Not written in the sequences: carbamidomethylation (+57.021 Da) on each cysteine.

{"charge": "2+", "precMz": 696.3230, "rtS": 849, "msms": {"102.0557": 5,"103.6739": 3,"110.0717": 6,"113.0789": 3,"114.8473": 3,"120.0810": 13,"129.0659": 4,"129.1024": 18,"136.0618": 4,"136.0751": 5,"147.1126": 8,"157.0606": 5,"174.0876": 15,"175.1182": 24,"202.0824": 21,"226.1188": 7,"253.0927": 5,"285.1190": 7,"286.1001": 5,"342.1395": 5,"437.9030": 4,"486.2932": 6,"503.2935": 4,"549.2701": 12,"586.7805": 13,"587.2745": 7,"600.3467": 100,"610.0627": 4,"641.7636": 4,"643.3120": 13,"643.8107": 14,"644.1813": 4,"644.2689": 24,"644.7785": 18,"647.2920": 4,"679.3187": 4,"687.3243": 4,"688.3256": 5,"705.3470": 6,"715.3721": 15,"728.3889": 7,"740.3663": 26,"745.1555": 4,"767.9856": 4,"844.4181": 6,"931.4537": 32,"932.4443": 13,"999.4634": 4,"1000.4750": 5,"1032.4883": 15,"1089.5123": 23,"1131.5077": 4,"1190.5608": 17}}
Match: NSTGTSEDPSLQR
Estimated confidence: 99%
Alternative assignments: none in contention
Modifications: none
Chemical formula: C54H90N18O25
Calculated mass: 1390.6325 Da
Matched intensity: 54%
Backbone bonds with an ion: 9 of 12
Species: Homo sapiens
Observed mass: 1390.631 Da
Order not shown by the fragments: N1-S2, S10-Q12
Peak annotations: 600.3467 (y5) | 931.4537 (y8) | 175.1182 (y1) | 1089.5123 (y10) | 202.0824 (b2) | 1190.5608 (y11) | 174.0876 (a2) | 715.3721 (y6) | 1032.4883 (y9) | 586.7805 (y11-H2O++) | 587.2745 (y11-NH3++) | 285.1190 (b3-H2O) | 844.4181 (y7) | 102.0557 (E immonium) | 342.1395 (b4-H2O) | 286.1001 (b3-NH3) | 687.3243 (p-H2O++) | 503.2935 (y4)

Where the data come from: Sample origin: Homo sapiens. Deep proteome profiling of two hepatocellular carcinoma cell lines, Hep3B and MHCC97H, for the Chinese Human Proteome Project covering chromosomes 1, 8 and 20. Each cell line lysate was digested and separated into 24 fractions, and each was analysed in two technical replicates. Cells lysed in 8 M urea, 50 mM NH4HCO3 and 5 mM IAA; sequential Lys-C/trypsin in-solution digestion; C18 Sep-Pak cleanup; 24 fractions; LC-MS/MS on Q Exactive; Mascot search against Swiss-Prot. Sample conditions: run type: fraction series; strain: Hep3B; material: cells; health: hepatocellular carcinoma; method: Q Exactive, data-dependent LC-MS/MS; fraction: fraction 13. These are HCD spectra.